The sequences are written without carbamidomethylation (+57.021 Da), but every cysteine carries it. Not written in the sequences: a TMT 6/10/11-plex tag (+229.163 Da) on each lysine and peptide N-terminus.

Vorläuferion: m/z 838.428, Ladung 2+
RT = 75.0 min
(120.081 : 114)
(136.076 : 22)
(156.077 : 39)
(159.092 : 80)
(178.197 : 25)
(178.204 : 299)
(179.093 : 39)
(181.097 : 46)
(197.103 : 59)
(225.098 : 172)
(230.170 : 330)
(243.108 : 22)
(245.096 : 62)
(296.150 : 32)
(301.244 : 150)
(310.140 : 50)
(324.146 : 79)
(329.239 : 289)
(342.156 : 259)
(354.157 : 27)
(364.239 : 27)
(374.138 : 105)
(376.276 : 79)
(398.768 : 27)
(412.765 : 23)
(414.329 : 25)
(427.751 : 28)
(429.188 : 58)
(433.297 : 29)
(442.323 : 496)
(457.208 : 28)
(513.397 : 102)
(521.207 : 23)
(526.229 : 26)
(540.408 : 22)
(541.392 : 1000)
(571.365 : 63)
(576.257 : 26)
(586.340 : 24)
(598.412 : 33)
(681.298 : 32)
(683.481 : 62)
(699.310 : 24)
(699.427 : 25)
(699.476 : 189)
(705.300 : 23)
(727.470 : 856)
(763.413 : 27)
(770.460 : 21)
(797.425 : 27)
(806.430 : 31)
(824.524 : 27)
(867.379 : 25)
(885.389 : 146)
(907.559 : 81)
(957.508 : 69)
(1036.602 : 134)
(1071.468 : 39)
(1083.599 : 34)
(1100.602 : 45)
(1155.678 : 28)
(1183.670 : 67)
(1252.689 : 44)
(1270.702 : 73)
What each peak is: y2+ +HW at 342.156; y3+ +S at 429.188; y4+ +F at 576.257; y5+ +E at 705.300; b1+ +V at 329.239; b2+ +L at 442.323; b3+ +V at 541.392; b4+ +W at 727.470; b5+ +P at 824.524; b7+ +M[Oxidation]E at 1100.602; y2-H2O+ at 324.146; y7-CH4SO+ at 885.389; y8-CH4SO+ at 1071.468; b6-CH4SO+ at 907.559; b7-CH4SO+ at 1036.602; b8-CH4SO+ at 1183.670; b9-CH4SO+ at 1270.702; a1+ at 301.244; a2+ at 414.329; a3+ at 513.397; a4+ at 699.476; precursor-CH4SO++ at 806.430; SH-CO internal at 197.103; SH internal at 225.098; PM[Oxidation] internal at 245.096; PM[Oxidation]E internal at 374.138; PM[Oxidation]EF internal at 521.207; immonium F at 120.081; immonium W at 159.092; whole tag at 230.170
Candidate: VLVWPM[Oxidation]EFSHW
Estimated confidence: high, 99%
Molecular formula: C79[13C]4H115N16[15N]O18S | Calculated monoisotopic mass: 1674.8431 Da | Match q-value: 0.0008 | Observed mass: 1674.841 Da | Residues whose order the peaks leave open: H10-W11

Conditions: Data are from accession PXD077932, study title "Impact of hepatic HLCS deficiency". Taxon: Mus musculus. Sample details: run type: fraction series; material: liver; genotype: Hlcs floxed; time: 24 h fasted; tmt mix: eGFP-injected control and iCre-injected Hlcs liver knockout; fraction: 12. Enzyme used for proteolysis: trypsin. Recorded with HCD fragmentation (instrument: Orbitrap Fusion Lumos).